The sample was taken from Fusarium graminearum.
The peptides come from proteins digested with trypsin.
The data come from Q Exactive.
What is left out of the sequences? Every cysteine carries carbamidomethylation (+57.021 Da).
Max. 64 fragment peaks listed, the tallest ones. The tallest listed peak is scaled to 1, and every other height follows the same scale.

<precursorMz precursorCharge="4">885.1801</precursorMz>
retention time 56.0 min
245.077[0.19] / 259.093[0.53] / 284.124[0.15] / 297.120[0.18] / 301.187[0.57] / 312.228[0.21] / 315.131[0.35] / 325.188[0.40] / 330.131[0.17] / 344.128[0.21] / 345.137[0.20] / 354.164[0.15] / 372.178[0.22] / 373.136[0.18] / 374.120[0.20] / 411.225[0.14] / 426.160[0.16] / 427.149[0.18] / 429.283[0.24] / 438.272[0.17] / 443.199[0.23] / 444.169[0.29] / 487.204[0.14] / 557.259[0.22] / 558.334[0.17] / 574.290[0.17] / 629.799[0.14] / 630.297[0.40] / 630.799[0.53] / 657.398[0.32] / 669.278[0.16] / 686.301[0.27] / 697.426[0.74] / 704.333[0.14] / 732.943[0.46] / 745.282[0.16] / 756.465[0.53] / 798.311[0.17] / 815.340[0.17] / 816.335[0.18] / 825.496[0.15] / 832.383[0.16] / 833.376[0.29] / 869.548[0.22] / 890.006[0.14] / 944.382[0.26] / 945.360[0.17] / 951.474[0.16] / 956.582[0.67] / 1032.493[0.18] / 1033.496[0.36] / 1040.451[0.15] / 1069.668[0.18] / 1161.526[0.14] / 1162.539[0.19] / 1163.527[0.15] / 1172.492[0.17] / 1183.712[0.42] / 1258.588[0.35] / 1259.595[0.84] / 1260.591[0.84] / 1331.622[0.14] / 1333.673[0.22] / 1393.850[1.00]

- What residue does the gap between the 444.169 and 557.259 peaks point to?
  The distance between the peaks is 113.090, which fits the residue mass of leucine or isoleucine (L/I), 113.084.

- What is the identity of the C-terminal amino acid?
  K, lysine.

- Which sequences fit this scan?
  {"ANEELEEELDEEAEEENAAPINLSIVVEKPGK": "confident, 99%"}

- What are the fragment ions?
  y13 1393.850, y13 2+ 697.426, y9 956.582, y3 301.187, y7 756.465, internal EE 259.093, y14 2+ 732.943, y11 1183.712, internal PIN 325.188, b3 315.131, y6 657.398, b4 444.169, b6 686.301, b8 944.382, y4 429.283, internal EEL 372.178, b5 557.259, y8 869.548, internal IVV 312.228, internal DEE 374.120, internal DE 245.077, b4-NH3 427.149, y10 1069.668, internal NEE 373.136, b3-H2O 297.120, internal PINL 438.272, internal EEA 330.131, b10 1172.492, y5 558.334, b7 815.340, b7-NH3 798.311, b6-NH3 669.278, y26 3+ 951.474, b4-H2O 426.160, y16 2+ 825.496, b9-NH3 1040.451, y17 2+ 890.006, internal EELD 487.204

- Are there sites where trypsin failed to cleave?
  No, none.